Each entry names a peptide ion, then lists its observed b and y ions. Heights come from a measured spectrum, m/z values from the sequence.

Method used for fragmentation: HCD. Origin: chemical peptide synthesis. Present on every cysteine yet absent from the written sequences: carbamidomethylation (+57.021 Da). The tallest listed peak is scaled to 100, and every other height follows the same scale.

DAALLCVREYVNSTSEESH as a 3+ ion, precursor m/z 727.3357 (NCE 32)
156.077 -> I=100 (y1)
187.071 -> I=62 (b2)
243.109 -> I=32 (y2)
258.108 -> I=83 (b3)
371.193 -> I=26 (b4)
372.151 -> I=9 (y3)
501.194 -> I=6 (y4)
588.226 -> I=13 (y5)
689.274 -> I=8 (y6)
719.316 -> I=9 (y12++)
768.850 -> I=6 (y13++)
776.306 -> I=13 (y7)
848.865 -> I=40 (y14++)
890.349 -> I=16 (y8)
905.407 -> I=59 (y15++)
961.949 -> I=23 (y16++)
989.417 -> I=5 (y9)
997.468 -> I=14 (y17++)
1028.519 -> I=8 (b9)
1191.583 -> I=5 (b10)
1290.651 -> I=5 (b11)

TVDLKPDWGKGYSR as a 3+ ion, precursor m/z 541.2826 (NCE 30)
201.123 -> I=20 (b2)
305.669 -> I=2 (y5++)
316.150 -> I=6 (b3)
334.180 -> I=5 (y6++)
427.219 -> I=7 (y7++)
429.234 -> I=1 (b4)
533.259 -> I=17 (y9++)
597.307 -> I=19 (y10++)
610.331 -> I=5 (y5)
653.849 -> I=15 (y11++)
667.352 -> I=11 (y6)
711.362 -> I=100 (y12++)
760.896 -> I=9 (y13++)
769.409 -> I=3 (b7)
853.432 -> I=10 (y7)
968.458 -> I=2 (y8)
1065.511 -> I=42 (y9)

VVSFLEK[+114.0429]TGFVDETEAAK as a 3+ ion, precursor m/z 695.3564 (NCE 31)
147.113 -> I=18 (y1)
199.144 -> I=95 (b2)
218.150 -> I=16 (y2)
286.176 -> I=21 (b3)
289.187 -> I=19 (y3)
418.230 -> I=12 (y4)
505.245 -> I=3 (y9++)
519.277 -> I=25 (y5)
546.329 -> I=3 (b5)
648.320 -> I=39 (y6)
675.371 -> I=3 (b6)
705.349 -> I=32 (y12++)
763.347 -> I=100 (y7)
769.870 -> I=22 (y13++)
826.412 -> I=35 (y14++)
862.415 -> I=64 (y8)
899.947 -> I=9 (y15++)
943.463 -> I=53 (y16++)
992.997 -> I=6 (y17++)
1009.484 -> I=23 (y9)
1066.505 -> I=93 (y10)
1167.553 -> I=85 (y11)
1409.691 -> I=18 (y12)
1538.733 -> I=6 (y13)

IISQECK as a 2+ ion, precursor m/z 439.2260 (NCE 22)
147.113 -> I=8 (y1)
227.175 -> I=22 (b2)
307.143 -> I=4 (y2)
314.207 -> I=1 (b3)
326.142 -> I=2 (y5++)
382.684 -> I=2 (y6++)
436.186 -> I=2 (y3)
564.245 -> I=2 (y4)
651.277 -> I=100 (y5)
764.361 -> I=16 (y6)

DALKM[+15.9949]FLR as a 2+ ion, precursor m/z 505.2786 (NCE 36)
175.119 -> I=80 (y1)
187.071 -> I=93 (b2)
288.203 -> I=20 (y2)
300.155 -> I=17 (b3)
355.705 -> I=57 (y5++)
412.247 -> I=33 (y6++)
428.250 -> I=7 (b4)
435.271 -> I=80 (y3)
447.765 -> I=17 (y7++)
582.307 -> I=100 (y4)
710.402 -> I=73 (y5)
823.486 -> I=17 (y6)

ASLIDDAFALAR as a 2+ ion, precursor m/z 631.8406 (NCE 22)
159.076 -> I=2 (b2)
175.119 -> I=7 (y1)
246.156 -> I=14 (y2)
272.160 -> I=24 (b3)
359.240 -> I=7 (y3)
385.245 -> I=23 (b4)
430.277 -> I=20 (y4)
496.264 -> I=11 (y9++)
500.271 -> I=7 (b5)
552.806 -> I=34 (y10++)
577.346 -> I=22 (y5)
596.322 -> I=7 (y11++)
615.298 -> I=8 (b6)
648.383 -> I=18 (y6)
686.336 -> I=5 (b7)
763.410 -> I=27 (y7)
833.404 -> I=8 (b8)
878.437 -> I=100 (y8)
904.441 -> I=5 (b9)
991.521 -> I=52 (y9)
1017.525 -> I=4 (b10)
1104.605 -> I=8 (y10)

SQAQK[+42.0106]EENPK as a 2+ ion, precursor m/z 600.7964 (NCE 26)
147.113 -> I=3 (y1)
216.098 -> I=75 (b2)
244.166 -> I=21 (y2)
287.135 -> I=22 (b3)
358.208 -> I=12 (y3)
415.194 -> I=7 (b4)
457.733 -> I=9 (y7++)
487.251 -> I=10 (y4)
493.251 -> I=32 (y8++)
557.280 -> I=3 (y9++)
585.299 -> I=9 (b5)
616.294 -> I=26 (y5)
714.342 -> I=2 (b6)
786.399 -> I=45 (y6)
843.384 -> I=2 (b7)
914.458 -> I=32 (y7)
957.427 -> I=3 (b8)
985.495 -> I=100 (y8)

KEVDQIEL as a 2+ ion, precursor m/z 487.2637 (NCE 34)
132.102 -> I=91 (y1)
258.145 -> I=7 (b2)
261.145 -> I=13 (y2)
300.653 -> I=10 (b5++)
357.213 -> I=19 (b3)
374.229 -> I=1 (y3)
472.240 -> I=23 (b4)
600.299 -> I=100 (b5)
713.383 -> I=70 (b6)
842.425 -> I=27 (b7)

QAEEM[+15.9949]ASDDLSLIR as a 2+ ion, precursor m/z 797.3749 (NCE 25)
175.119 -> I=37 (y1)
200.103 -> I=26 (b2)
288.203 -> I=24 (y2)
329.146 -> I=22 (b3)
401.287 -> I=19 (y3)
458.188 -> I=11 (b4)
488.319 -> I=42 (y4)
568.784 -> I=14 (y10++)
601.403 -> I=25 (y5)
605.224 -> I=10 (b5)
633.306 -> I=15 (y11++)
676.261 -> I=9 (b6)
697.827 -> I=9 (y12++)
716.430 -> I=24 (y6)
733.346 -> I=6 (y13++)
763.293 -> I=3 (b7)
831.457 -> I=42 (y7)
878.320 -> I=2 (b8)
918.489 -> I=100 (y8)
989.526 -> I=89 (y9)
993.347 -> I=3 (b9)
1106.431 -> I=3 (b10)
1136.562 -> I=39 (y10)
1193.463 -> I=2 (b11)
1265.604 -> I=25 (y11)
1394.647 -> I=25 (y12)
1419.631 -> I=3 (b13)
1465.684 -> I=3 (y13)

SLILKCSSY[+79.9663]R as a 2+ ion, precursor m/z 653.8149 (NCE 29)
175.119 -> I=6 (y1)
201.123 -> I=52 (b2)
314.207 -> I=75 (b3)
418.149 -> I=3 (y2)
427.292 -> I=12 (b4)
440.673 -> I=32 (y6++)
497.215 -> I=47 (y7++)
505.181 -> I=6 (y3)
553.757 -> I=46 (y8++)
555.386 -> I=1 (b5)
592.213 -> I=32 (y4)
610.299 -> I=8 (y9++)
715.417 -> I=6 (b6)
752.243 -> I=100 (y5)
880.338 -> I=90 (y6)
993.422 -> I=70 (y7)
1106.506 -> I=17 (y8)

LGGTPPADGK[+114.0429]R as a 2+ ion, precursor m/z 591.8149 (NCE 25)
171.113 -> I=1 (b2)
228.134 -> I=2 (b3)
329.182 -> I=13 (b4)
379.201 -> I=1 (y6++)
426.235 -> I=2 (b5)
427.728 -> I=100 (y7++)
474.278 -> I=3 (y3)
478.251 -> I=3 (y8++)
506.762 -> I=2 (y9++)
535.273 -> I=3 (y10++)
589.305 -> I=3 (y4)
660.342 -> I=1 (y5)
709.352 -> I=1 (b8)
757.395 -> I=12 (y6)
854.448 -> I=46 (y7)
1069.538 -> I=2 (y10)

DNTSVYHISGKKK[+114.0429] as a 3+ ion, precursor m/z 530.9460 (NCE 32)
230.077 -> I=46 (b2)
261.156 -> I=16 (y1)
331.125 -> I=8 (b3)
331.203 -> I=4 (y5++)
387.745 -> I=8 (y6++)
389.251 -> I=16 (y2)
418.157 -> I=1 (b4)
456.275 -> I=47 (y7++)
517.346 -> I=5 (y3)
537.806 -> I=61 (y8++)
574.367 -> I=17 (y4)
587.341 -> I=49 (y9++)
630.857 -> I=100 (y10++)
661.399 -> I=77 (y5)
681.380 -> I=94 (y11++)
738.402 -> I=2 (y12++)
774.483 -> I=38 (y6)
911.542 -> I=15 (y7)
1074.605 -> I=4 (y8)